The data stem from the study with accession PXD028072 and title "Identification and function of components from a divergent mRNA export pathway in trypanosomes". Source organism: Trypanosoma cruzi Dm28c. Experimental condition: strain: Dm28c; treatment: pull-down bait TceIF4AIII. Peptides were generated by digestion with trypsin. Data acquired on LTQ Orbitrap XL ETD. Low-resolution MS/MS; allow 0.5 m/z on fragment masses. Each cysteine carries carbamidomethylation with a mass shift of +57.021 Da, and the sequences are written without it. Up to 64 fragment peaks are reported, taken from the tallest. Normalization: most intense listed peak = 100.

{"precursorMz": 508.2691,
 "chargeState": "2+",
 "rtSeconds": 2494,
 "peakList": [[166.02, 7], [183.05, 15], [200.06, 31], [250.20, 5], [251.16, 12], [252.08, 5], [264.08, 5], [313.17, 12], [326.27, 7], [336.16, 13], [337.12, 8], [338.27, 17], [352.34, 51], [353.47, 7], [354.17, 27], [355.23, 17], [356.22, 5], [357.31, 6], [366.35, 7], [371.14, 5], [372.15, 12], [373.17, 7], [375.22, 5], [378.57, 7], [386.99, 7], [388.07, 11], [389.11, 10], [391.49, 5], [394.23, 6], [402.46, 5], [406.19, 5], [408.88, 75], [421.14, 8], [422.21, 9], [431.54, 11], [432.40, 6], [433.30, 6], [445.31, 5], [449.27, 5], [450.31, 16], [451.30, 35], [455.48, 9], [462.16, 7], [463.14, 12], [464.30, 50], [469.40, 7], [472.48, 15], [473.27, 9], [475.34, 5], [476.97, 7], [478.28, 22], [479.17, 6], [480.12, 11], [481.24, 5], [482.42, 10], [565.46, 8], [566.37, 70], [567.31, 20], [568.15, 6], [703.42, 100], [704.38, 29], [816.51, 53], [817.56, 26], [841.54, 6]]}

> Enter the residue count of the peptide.
Residues: 8.

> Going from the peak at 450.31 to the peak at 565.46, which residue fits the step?
The difference is 115.15, which corresponds to aspartate (D), residue mass 115.03.

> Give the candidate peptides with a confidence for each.
AQIHDIYR, probability 99%

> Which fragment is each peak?
183.05 is b2-NH3, 200.06 is b2, 313.17 is b3, 338.27 is y2, 352.34 is y5++, 408.88 is y6++, 450.31 is b4, 451.30 is y3, 565.46 is b5, 566.37 is y4, 567.31 is y4 13C, 703.42 is y5, 704.38 is y5 13C, 816.51 is y6, 817.56 is y6 13C, 841.54 is b7

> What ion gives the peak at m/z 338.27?
The peak at m/z 338.27 belongs to y2, i.e. the last 2 residues (YR), charge 1+.

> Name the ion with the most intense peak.
m/z 703.42 is y5: the last 5 residues (HDIYR), charge 1+.